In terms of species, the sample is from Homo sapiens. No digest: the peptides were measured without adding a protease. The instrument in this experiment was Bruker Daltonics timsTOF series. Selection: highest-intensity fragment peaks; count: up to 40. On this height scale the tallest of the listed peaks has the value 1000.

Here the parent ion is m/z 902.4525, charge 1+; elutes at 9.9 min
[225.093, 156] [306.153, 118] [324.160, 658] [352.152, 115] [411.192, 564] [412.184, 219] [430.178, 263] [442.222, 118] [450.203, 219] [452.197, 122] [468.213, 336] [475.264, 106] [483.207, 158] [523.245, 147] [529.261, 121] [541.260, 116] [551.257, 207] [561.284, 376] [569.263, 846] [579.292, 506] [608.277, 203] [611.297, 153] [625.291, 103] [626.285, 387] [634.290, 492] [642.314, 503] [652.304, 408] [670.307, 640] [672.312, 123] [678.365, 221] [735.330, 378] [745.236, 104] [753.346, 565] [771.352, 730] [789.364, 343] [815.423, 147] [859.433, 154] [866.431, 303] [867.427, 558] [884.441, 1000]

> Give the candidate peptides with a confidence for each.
{"SHVSGTTTL": "confident"}

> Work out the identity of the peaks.
| m/z | ion |
|---|---|
| 225.093 | b2 |
| 324.160 | b3 |
| 411.192 | b4 |
| 450.203 | b5-H2O |
| 468.213 | b5 |
| 541.260 | a6 |
| 551.257 | b6-H2O |
| 561.284 | y6-H2O |
| 569.263 | b6 |
| 579.292 | y6 |
| 642.314 | a7 |
| 652.304 | b7-H2O |
| 670.307 | b7 |
| 678.365 | y7 |
| 753.346 | b8-H2O |
| 771.352 | b8 |
| 815.423 | y8 |
| 884.441 | precursor-H2O |

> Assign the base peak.
Peak at m/z 884.441, assigned precursor-H2O: the whole peptide after loss of water.

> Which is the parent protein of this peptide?
Ubiquitin carboxyl-terminal hydrolase 22 (USP22, Q9UPT9), residues 354 to 362.

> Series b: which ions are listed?
b2, b3, b4, b5, b6, b7 and b8.